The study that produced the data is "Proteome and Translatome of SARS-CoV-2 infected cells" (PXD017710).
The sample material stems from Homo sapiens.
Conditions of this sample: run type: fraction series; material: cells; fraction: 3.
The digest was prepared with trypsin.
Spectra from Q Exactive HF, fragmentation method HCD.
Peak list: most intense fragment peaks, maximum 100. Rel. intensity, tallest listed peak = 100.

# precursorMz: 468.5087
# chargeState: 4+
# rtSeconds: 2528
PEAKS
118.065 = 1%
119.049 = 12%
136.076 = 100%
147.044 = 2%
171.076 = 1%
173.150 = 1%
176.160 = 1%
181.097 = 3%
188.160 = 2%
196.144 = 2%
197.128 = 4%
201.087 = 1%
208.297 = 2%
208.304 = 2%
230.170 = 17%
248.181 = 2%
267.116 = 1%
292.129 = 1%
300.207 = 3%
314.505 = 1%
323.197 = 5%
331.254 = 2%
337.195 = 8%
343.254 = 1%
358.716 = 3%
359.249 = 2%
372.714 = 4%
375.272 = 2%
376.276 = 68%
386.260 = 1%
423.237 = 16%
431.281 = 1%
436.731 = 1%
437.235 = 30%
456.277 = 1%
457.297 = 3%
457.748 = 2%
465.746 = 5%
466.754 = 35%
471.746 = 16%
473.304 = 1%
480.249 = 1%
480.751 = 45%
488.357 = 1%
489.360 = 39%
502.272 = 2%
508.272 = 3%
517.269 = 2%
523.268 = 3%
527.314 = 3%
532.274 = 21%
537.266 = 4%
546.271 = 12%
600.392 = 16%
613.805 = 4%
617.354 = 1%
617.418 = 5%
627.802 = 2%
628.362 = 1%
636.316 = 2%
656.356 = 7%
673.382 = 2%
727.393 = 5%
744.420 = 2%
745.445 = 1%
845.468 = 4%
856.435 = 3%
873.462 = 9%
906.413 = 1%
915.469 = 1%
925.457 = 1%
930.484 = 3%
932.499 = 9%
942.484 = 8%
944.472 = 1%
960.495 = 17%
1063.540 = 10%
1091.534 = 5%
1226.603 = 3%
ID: [+229.1629]-SRAEAESMYQIK[+229.1629] 99%
Modified residues: a TMT 6/10/11-plex tag on the N-terminus and a TMT 6/10/11-plex tag on K12; Matched intensity: 73%; Bonds covered: 9 of 11; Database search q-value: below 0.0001; Protein match: Keratin, type II cytoskeletal 8 (KRT8, P05787); Protein's organism: Homo sapiens; Precursor neutral mass: 1870.006 Da; Order not shown by the fragments: S1-R2, A3-E4
Interpreted peaks: y1 = 376.28 | y2 = 489.36 | y3 = 617.42 | b2 = 473.30 | b4 = 673.38 | b4^2+ = 337.20 | b5 = 744.42 | b5^2+ = 372.71 | b6 = 873.46 | b6^2+ = 437.24 | b7 = 960.50 | b7^2+ = 480.75 | b8 = 1091.53 | b8^2+ = 546.27 | b9^2+ = 627.80 | y1-NH3 = 359.25 | y3-NH3 = 600.39 | b2-NH3 = 456.28 | b3-NH3 = 527.31 | b4-NH3 = 656.36 | b5-NH3 = 727.39 | b6-NH3 = 856.44 | b7-H2O = 942.48 | b7-H2O^2+ = 471.75 | b8-H2O^2+ = 537.27 | a6 = 845.47 | a7 = 932.50 | a8 = 1063.54 | internal AE = 201.09 | internal YQ = 292.13 | immonium Y = 136.08 | cleaved tag = 230.17